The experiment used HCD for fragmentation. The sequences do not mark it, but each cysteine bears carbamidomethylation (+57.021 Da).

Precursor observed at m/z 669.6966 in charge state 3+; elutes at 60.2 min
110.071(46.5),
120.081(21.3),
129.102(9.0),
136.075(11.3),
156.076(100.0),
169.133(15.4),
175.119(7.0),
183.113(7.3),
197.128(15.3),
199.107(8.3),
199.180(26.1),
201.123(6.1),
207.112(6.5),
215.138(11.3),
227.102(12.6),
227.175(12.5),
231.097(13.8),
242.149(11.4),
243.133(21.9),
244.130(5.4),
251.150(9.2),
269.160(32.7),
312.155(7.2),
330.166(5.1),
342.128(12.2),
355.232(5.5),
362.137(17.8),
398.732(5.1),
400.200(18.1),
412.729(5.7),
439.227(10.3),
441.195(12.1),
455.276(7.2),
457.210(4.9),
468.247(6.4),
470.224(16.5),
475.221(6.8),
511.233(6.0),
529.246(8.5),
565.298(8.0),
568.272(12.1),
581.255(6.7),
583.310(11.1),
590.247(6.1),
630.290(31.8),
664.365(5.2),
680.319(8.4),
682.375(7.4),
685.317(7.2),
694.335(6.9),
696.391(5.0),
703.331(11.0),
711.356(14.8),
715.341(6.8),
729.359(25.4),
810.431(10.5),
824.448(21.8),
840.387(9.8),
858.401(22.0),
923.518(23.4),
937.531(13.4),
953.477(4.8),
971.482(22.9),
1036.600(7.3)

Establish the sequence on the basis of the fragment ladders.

For the precursor at m/z 669.6966 in charge state 3+, the neutral mass is 2006.068 Da.

y ions: C-terminus first, starting mass water plus a proton (19.018):
y1 156.076: +137.058 = H
y2 269.160: +113.084 = L/I
y3 400.200: +131.040 = M
y4 529.246: +129.046 = E
y5 630.290: +101.044 = T
y6 729.359: +99.069 = V
y7 858.401: +129.042 = E
y8 971.482: +113.081 = L/I
Remainder from the last y ion to MH+: 1035.59 = a gap that this step does not resolve

b series, read from the N-terminus, starting from a proton (1.007):
b2 197.128: +196.121 = a gap (could be P + V, in either order)
b4 441.195: +244.067 = a gap (could be D + E, in either order)
b6 682.375: +241.180 = a gap (could be K + L/I, in either order)
b7 810.431: +128.056 = Q
b8 923.518: +113.087 = L/I
b9 1036.600: +113.082 = L/I

What the steps support is (196.121 Da)(244.067 Da)(241.180 Da)QLLLEVTEMLH; they leave the rest open. Mass does not tell L from I, so L stands for either.

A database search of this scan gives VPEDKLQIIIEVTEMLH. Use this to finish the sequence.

Gap 196.121 -> VP (196.121)
Gap 244.067 -> ED (244.070)
Gap 241.180 -> KL (241.179)
Calculated mass 2006.076 Da; observed 2006.068 Da.

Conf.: 0.99
Explained peaks:
110.07: immonium H
156.08: y1
169.13: a2
183.11: int. VT-H2O
197.13: b2
199.11: int. PE-CO
199.18: int. II-CO
201.12: int. VT
215.14: int. IE-CO
227.10: int. PE
227.18: int. II
231.10: int. TE
242.15: int. LQ
243.13: int. IE
244.13: int. DK
251.15: y2-H2O
269.16: y2
312.16: int. EVT-H2O
330.17: int. EVT
342.13: int. PED
355.23: int. LQI
362.14: int. TEM
400.20: y3
441.20: b4
470.22: int. PEDK
475.22: int. TEML
511.23: y4-H2O
529.25: y4
583.31: int. PEDKL
630.29: y5
664.37: b6-H2O
682.38: b6
729.36: y6
810.43: b7
840.39: y7-H2O
858.40: y7
923.52: b8
953.48: y8-H2O
971.48: y8
1036.60: b9